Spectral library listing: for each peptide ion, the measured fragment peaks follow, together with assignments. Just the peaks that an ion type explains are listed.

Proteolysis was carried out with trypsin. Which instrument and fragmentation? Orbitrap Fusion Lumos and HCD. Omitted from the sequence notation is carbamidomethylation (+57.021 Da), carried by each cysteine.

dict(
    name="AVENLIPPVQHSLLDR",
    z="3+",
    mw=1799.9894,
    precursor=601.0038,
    x=np.array([581.3215,1161.6345,1064.5820,532.7952,357.1760,201.1226,527.2808,637.8645,244.0921,171.1122,175.1184,339.1655,173.1279,740.4028,200.1385,868.4604,499.2869,228.1337,341.2179,510.2550,226.0818,603.3442,414.1979,967.5278,229.1176,300.1548,294.1805]),
    intensity=np.array([100.0,21.6,12.5,8.2,7.9,6.8,6.7,6.7,6.2,5.6,5.6,5.4,4.2,4.0,3.4,3.3,3.3,3.2,3.1,2.9,2.8,2.7,2.7,2.1,2.0,2.0,1.9]),
    annotation=["y10++","y10","y9","y9++","int ENL","int SL","b5","y11++","int EN","b2","y1","int ENL-H2O","int SL-CO","y6","int NL-CO","y7","y4-NH3","int NL","int NLI","b5-NH3","int EN-H2O","y5","b4","y8","int VE","b3","int PPV"]
)
Confidence: 0.99